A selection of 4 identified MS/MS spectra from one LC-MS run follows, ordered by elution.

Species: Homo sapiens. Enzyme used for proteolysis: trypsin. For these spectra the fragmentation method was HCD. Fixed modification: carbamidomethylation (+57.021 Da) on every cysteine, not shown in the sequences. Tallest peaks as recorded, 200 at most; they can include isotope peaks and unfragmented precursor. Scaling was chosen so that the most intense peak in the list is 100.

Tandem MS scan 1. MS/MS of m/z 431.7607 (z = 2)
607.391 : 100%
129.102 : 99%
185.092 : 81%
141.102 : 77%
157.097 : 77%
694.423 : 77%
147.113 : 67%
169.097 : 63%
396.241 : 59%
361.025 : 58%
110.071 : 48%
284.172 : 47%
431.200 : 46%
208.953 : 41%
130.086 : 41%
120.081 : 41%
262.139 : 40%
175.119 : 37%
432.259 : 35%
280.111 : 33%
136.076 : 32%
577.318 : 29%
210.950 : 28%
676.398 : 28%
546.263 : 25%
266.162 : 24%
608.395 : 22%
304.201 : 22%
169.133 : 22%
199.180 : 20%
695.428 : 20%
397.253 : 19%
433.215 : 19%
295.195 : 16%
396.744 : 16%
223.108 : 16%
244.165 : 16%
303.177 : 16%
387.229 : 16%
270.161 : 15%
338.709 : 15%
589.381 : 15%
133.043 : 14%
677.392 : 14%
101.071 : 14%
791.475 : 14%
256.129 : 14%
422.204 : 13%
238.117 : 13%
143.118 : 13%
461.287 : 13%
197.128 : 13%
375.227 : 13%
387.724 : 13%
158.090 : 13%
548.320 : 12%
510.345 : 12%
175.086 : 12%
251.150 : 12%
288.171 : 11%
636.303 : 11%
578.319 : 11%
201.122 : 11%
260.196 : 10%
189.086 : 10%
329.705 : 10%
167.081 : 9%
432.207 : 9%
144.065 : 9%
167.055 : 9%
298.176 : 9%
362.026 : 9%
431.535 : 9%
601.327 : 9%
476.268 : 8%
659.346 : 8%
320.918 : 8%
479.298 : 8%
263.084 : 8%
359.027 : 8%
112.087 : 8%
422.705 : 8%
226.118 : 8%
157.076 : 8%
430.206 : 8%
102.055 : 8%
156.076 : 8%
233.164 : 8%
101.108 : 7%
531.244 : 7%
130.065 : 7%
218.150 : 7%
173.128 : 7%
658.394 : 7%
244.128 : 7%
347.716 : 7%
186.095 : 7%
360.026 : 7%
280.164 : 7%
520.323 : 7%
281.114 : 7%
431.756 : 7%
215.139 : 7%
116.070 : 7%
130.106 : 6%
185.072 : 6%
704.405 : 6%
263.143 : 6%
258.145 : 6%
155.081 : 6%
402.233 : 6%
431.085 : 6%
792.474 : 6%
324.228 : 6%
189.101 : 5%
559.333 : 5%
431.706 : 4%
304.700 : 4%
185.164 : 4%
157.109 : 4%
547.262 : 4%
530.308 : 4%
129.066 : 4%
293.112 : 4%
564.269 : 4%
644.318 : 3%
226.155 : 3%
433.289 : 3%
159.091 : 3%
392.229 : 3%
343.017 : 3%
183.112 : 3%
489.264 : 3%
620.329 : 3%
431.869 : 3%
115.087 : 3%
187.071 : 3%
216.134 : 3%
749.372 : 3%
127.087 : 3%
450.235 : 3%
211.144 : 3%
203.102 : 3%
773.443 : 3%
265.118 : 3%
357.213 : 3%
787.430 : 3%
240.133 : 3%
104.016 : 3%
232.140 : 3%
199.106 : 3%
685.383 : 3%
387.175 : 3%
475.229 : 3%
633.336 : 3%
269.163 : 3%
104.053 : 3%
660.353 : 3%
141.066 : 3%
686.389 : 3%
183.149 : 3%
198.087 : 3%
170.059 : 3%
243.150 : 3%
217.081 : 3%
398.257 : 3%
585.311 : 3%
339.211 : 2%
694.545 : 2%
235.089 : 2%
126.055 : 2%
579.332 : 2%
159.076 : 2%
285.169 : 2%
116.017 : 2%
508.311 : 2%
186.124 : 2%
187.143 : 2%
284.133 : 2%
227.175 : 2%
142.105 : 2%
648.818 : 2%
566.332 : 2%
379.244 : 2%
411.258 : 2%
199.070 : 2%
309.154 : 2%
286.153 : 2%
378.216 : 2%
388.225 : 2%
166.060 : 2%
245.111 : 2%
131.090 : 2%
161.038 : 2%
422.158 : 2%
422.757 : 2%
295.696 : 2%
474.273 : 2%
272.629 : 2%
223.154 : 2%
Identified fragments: y(1) +K = 147.11 | y(2) +H = 284.17 | y(3) +L = 397.25 | y(4) +L = 510.35 | y(5) +P = 607.39 | y(5)²⁺ = 304.20 | y(6) +S = 694.42 | y(6)²⁺ = 347.72 | y(7) +P = 791.48 | y(7)²⁺ = 396.24 | b(2) +AP = 169.10 | b(3) +S = 256.13 | y(1)-H2O = 129.10 | y(1)-NH3 = 130.09 | y(2)-H2O = 266.16 | y(3)-H2O = 379.24 | y(6)-NH3 = 677.39 | y(6)-H2O²⁺ = 338.71 | y(7)-NH3²⁺ = 387.72 | b(3)-H2O = 238.12 | a(2) = 141.10 | precursor-H2O²⁺ = 422.76 | int SPL-H2O = 280.16 | int SPL = 298.18 | int PLL = 324.23 | int SPLL = 411.26 | int PLLH = 461.29 | int PSPLL = 508.31 | imm K = 101.11 | imm H = 110.07 | y(1)-H2O M+1 = 130.11 | y(1)-NH3 M+1 = 131.09 | a(2) M+1 = 142.11 | y(5)²⁺ M+1 = 304.70 | y(6)-H2O²⁺ M+1 = 339.21 | y(7)-NH3²⁺ M+1 = 388.23 | y(7)²⁺ M+1 = 396.74 | y(3) M+1 = 398.26 | y(5) M+1 = 608.40 | y(6) M+1 = 695.43 | y(7) M+1 = 792.47
Possible peptides:
1. APSPLLHK	99%
Monoisotopic mass: 861.5072 Da | Error: -0.5 ppm | Organism: Homo sapiens | Order not shown by the fragments: none

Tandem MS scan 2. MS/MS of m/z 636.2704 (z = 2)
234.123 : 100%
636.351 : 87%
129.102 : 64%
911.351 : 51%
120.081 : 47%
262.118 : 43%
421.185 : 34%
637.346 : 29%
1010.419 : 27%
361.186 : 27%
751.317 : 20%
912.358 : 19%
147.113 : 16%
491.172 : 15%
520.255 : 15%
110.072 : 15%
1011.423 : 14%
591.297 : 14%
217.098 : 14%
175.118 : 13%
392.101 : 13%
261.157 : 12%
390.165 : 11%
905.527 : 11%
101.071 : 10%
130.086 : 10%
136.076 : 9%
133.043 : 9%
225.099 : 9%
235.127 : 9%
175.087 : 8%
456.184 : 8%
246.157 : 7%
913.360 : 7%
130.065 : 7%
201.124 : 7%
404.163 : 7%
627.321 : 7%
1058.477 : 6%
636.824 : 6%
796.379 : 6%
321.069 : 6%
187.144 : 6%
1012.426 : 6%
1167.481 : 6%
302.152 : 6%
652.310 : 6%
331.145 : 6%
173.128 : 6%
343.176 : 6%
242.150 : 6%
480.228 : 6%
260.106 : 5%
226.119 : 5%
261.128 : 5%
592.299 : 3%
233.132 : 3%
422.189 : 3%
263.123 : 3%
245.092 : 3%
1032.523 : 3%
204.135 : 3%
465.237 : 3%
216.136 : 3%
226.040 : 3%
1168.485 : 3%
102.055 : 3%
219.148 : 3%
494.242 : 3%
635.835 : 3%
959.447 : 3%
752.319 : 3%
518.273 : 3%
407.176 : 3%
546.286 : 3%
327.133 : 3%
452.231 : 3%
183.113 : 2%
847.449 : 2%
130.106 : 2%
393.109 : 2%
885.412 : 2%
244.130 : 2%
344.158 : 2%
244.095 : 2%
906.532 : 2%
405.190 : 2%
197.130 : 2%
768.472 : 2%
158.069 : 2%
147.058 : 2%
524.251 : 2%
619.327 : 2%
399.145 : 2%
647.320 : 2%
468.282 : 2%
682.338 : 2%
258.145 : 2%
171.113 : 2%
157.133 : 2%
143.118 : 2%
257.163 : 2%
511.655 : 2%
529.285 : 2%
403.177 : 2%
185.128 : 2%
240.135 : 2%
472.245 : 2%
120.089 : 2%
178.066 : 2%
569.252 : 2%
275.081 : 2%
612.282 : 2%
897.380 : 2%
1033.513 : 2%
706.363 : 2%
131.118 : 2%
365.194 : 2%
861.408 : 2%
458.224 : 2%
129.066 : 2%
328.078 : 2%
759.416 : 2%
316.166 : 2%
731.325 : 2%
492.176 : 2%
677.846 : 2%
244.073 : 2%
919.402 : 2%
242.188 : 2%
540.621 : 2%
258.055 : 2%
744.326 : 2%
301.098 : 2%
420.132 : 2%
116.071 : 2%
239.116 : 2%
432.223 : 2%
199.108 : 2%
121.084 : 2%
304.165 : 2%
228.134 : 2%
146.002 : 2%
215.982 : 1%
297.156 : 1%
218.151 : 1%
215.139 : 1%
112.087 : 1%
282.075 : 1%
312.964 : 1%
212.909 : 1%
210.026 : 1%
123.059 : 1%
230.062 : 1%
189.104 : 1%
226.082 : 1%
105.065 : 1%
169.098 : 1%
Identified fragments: y(1) +K = 147.11 | y(2) +N = 261.16 | y(3) +C = 421.19 | y(4) +V = 520.26 | y(5) +A = 591.30 | y(6) +C = 751.32 | y(7) +C = 911.35 | y(7)²⁺ = 456.18 | y(8) +V = 1010.42 | b(2) +NF = 262.12 | b(3) +V = 361.19 | y(1)-H2O = 129.10 | y(1)-NH3 = 130.09 | y(2)-NH3 = 244.13 | y(3)-H2O = 403.18 | y(3)-NH3 = 404.16 | b(2)-NH3 = 245.09 | b(3)-H2O = 343.18 | b(3)-NH3 = 344.16 | a(2) = 234.12 | int AV-CO = 143.12 | int AV = 171.11 | int VC = 260.11 | int CN = 275.08 | int CC = 321.07 | int CAV = 331.15 | int FVC = 407.18 | int VCCA = 491.17 | imm F = 120.08 | imm C(cam) = 133.04 | imm F M+1 = 121.08 | y(1)-H2O M+1 = 130.11 | a(2) M+1 = 235.13 | b(2) M+1 = 263.12 | y(3) M+1 = 422.19 | int VCCA M+1 = 492.18 | y(5) M+1 = 592.30 | y(6) M+1 = 752.32 | y(7) M+1 = 912.36 | y(7) M+2 = 913.36 | y(8) M+1 = 1011.42 | y(8) M+2 = 1012.43
Possible peptides:
1. NFVCCAVCNK	99%
Monoisotopic mass: 1270.5257 Da | Error: +0.4 ppm | Organism: Homo sapiens | Order not shown by the fragments: N1-F2

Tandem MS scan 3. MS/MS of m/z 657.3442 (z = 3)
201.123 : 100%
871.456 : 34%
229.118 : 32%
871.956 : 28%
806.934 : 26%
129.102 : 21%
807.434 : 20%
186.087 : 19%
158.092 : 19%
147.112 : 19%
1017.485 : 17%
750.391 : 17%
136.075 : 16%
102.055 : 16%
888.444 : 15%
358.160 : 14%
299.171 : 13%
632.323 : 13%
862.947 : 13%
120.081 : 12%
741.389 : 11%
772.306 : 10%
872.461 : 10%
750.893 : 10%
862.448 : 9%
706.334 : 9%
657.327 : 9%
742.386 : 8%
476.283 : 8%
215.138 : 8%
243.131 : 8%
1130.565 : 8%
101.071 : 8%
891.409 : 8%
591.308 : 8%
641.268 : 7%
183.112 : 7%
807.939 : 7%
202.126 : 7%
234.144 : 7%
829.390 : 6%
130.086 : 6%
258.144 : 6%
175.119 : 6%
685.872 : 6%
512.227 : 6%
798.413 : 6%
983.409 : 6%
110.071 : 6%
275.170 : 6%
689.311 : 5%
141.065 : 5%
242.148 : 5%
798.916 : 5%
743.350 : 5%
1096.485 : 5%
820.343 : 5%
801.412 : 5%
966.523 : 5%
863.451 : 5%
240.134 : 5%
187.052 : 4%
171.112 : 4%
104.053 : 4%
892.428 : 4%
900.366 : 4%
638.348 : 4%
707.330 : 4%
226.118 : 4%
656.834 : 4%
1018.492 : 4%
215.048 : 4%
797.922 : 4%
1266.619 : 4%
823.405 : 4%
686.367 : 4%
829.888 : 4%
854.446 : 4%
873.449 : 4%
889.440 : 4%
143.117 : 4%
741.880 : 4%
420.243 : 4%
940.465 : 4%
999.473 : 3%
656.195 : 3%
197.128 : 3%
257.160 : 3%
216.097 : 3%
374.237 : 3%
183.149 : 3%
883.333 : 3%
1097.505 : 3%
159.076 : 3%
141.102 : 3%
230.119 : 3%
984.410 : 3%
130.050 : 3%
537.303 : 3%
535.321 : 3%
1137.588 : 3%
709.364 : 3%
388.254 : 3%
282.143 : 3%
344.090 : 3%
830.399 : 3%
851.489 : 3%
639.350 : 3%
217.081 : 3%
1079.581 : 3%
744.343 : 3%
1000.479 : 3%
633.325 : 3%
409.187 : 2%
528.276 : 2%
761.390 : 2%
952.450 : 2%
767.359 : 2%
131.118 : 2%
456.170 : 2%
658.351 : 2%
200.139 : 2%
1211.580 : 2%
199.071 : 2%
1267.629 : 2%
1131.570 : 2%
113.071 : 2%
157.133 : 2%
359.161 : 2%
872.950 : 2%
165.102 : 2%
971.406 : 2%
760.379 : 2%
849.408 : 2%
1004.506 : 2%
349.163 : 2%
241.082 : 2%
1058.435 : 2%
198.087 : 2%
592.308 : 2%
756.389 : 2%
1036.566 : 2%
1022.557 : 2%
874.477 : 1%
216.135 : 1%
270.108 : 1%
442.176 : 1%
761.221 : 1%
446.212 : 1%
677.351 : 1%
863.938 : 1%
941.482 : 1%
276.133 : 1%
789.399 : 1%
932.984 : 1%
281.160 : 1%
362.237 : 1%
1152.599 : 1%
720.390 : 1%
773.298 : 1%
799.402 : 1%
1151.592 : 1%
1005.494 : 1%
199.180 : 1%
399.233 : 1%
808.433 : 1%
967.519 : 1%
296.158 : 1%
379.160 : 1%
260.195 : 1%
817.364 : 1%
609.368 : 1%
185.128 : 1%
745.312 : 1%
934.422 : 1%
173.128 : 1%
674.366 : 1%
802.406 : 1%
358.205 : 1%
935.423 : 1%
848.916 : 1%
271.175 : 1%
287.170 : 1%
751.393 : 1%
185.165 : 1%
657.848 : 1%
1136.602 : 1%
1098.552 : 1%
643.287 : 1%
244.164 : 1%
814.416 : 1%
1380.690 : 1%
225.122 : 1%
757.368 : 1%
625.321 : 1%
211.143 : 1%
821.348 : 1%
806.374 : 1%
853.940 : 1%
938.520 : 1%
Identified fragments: y(1) +K = 147.11 | y(2) +S = 234.14 | y(3) +K = 362.24 | y(4) +N = 476.28 | y(5) +D = 591.31 | y(5)²⁺ = 296.16 | y(6) +N[+0.9840] = 706.33 | y(8) +GQ = 891.41 | y(8)²⁺ = 446.21 | y(9) +L = 1004.51 | y(12)²⁺ +RPI = 685.87 | y(13)²⁺ +E = 750.39 | y(14)²⁺ +I = 806.93 | y(15)²⁺ +E = 871.46 | b(2) +DL = 229.12 | b(3) +E = 358.16 | b(6) +IER = 756.39 | b(8) +PI = 966.52 | y(1)-H2O = 129.10 | y(1)-NH3 = 130.09 | y(2)-H2O = 216.14 | y(6)-NH3 = 689.31 | y(7)-NH3 = 817.36 | y(7)-NH3²⁺ = 409.19 | y(13)-H2O²⁺ = 741.39 | y(13)-NH3²⁺ = 741.88 | y(14)-H2O²⁺ = 797.92 | y(15)-H2O²⁺ = 862.45 | y(15)-NH3²⁺ = 862.95 | a(2) = 201.12 | int LG-CO = 143.12 | int GQ-CO = 158.09 | int LG = 171.11 | int PI-CO = 183.15 | int GQ = 186.09 | int PI = 211.14 | int LE-CO = 215.14 | int LE-H2O = 225.12 | int LE = 243.13 | int LGQ = 299.17 | int IER = 399.23 | int EIER = 528.28 | imm Q = 101.07 | imm E = 102.06 | a(2) M+1 = 202.13 | b(2) M+1 = 230.12 | b(3) M+1 = 359.16 | y(5) M+1 = 592.31 | y(13)²⁺ M+1 = 750.89 | y(13)²⁺ M+2 = 751.39 | y(14)²⁺ M+1 = 807.43 | y(14)²⁺ M+2 = 807.94 | y(14)²⁺ M+3 = 808.43 | y(15)-NH3²⁺ M+1 = 863.45 | y(15)²⁺ M+1 = 871.96 | y(15)²⁺ M+2 = 872.46 | b(8) M+1 = 967.52
Possible peptides:
1. DLEIERPILGQN[+0.9840]DNKSK	95%
Monoisotopic mass: 1969.0116 Da | Error: -0.4 ppm | Organism: Homo sapiens | Order not shown by the fragments: D1-L2, P7-I8, G10-Q11

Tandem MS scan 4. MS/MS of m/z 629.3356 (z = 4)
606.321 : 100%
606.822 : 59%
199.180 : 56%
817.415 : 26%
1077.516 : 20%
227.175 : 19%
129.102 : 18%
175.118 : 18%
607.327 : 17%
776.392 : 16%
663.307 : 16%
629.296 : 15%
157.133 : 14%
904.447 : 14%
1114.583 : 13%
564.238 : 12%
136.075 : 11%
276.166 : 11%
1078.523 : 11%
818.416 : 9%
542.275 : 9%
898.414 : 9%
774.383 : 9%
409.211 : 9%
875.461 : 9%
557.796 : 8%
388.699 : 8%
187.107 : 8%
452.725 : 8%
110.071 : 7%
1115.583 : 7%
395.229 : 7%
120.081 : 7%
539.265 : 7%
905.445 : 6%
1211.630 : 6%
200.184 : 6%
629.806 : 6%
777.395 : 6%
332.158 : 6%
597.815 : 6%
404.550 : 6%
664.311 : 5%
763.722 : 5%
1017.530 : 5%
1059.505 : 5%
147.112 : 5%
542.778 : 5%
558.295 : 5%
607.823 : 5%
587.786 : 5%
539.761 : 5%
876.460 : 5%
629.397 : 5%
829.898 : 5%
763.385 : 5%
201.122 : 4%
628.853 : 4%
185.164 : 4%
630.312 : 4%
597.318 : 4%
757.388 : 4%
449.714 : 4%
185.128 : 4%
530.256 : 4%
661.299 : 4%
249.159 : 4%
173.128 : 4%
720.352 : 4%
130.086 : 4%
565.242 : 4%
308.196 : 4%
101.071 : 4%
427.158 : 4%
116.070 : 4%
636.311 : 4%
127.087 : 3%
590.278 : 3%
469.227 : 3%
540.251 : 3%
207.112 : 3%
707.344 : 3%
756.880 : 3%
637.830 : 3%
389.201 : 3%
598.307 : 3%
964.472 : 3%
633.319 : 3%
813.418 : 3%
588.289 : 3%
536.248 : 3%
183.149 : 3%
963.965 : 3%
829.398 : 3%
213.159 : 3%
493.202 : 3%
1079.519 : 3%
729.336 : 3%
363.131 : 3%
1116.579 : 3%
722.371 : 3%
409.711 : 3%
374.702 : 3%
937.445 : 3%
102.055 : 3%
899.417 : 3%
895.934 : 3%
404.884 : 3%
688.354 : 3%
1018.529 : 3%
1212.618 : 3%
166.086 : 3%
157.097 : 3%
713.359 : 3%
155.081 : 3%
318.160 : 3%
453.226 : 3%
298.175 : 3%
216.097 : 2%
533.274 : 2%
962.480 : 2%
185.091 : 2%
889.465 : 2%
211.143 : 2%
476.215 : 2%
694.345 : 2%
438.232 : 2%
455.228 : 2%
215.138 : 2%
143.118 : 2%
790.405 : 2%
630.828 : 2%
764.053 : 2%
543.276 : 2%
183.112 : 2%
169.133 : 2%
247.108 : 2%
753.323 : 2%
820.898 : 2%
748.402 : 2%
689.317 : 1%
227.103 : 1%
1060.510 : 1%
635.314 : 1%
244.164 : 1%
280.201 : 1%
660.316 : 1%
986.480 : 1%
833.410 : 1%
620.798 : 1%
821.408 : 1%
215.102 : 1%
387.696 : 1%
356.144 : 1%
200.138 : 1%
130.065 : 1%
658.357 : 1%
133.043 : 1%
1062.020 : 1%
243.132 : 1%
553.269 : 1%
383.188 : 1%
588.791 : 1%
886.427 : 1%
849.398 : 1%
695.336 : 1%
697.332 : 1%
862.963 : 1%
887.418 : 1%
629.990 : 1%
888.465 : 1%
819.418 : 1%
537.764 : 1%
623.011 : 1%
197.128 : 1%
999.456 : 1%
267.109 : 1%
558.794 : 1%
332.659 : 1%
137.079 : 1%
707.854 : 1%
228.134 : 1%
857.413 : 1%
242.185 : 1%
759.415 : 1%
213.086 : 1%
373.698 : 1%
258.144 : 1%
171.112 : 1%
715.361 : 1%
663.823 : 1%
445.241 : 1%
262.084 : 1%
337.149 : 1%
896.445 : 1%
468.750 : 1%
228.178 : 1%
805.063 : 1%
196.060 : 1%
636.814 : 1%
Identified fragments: y(1) +K = 147.11 | y(5) = 633.32 | y(6) +S = 720.35 | y(7) +P = 817.42 | y(7)²⁺ = 409.21 | y(8) +S = 904.45 | y(8)²⁺ = 452.73 | y(9) +L = 1017.53 | y(10) +P = 1114.58 | y(10)²⁺ = 557.80 | y(11) +P = 1211.63 | y(11)²⁺ = 606.32 | y(11)³⁺ = 404.55 | y(12)²⁺ +D = 663.82 | y(13)²⁺ +S = 707.34 | y(14)²⁺ +V = 756.88 | y(15)²⁺ +L = 813.42 | y(16)²⁺ +V = 862.96 | y(21)³⁺ = 763.39 | b(2) +IL = 227.18 | b(7) = 790.41 | b(8) +V = 889.47 | b(8)²⁺ = 445.24 | y(1)-H2O = 129.10 | y(1)-NH3 = 130.09 | y(2)-H2O = 258.14 | y(8)-H2O = 886.43 | y(8)-NH3 = 887.42 | y(11)-H2O²⁺ = 597.32 | y(11)-NH3²⁺ = 597.82 | a(2) = 199.18 | int AV-CO = 143.12 | int SP-CO = 157.10 | int AV = 171.11 | int LS-CO = 173.13 | int LS-H2O = 183.11 | int LP-CO = 183.15 | int SP = 185.09 | int VL-CO = 185.16 | int VS = 187.11 | int LS = 201.12 | int LP = 211.14 | int DP = 213.09 | int VL = 213.16 | int PE = 227.10 | int EH = 267.11 | int PLS = 298.18 | int PPL = 308.20 | int PEE = 356.14 | int PPLS = 395.23 | int LPEE = 469.23 | int PEEH = 493.20 | int PEEHA = 564.24 | int PEEHAV = 663.31 | imm E = 102.06 | imm H = 110.07 | a(2) M+1 = 200.18 | b(2) M+1 = 228.18 | y(11)³⁺ M+1 = 404.88 | y(7)²⁺ M+1 = 409.71 | y(8)²⁺ M+1 = 453.23 | y(10)²⁺ M+1 = 558.30 | y(10)²⁺ M+2 = 558.79 | int PEEHA M+1 = 565.24 | y(11)²⁺ M+1 = 606.82 | y(11)²⁺ M+2 = 607.33 | y(11)²⁺ M+3 = 607.82 | int PEEHAV M+1 = 664.31 | y(14)²⁺ M+1 = 757.39 | y(21)³⁺ M+1 = 763.72 | y(21)³⁺ M+2 = 764.05 | y(7) M+1 = 818.42 | y(7) M+2 = 819.42 | y(8) M+1 = 905.45 | y(9) M+1 = 1018.53 | y(10) M+1 = 1115.58 | y(10) M+2 = 1116.58
Possible peptides:
1. ILPEEHAVLVSDPPLSPSSNREK	99%
Monoisotopic mass: 2513.3126 Da | Error: +0.3 ppm | Organism: Homo sapiens | Order not shown by the fragments: P3-A7, S19-E22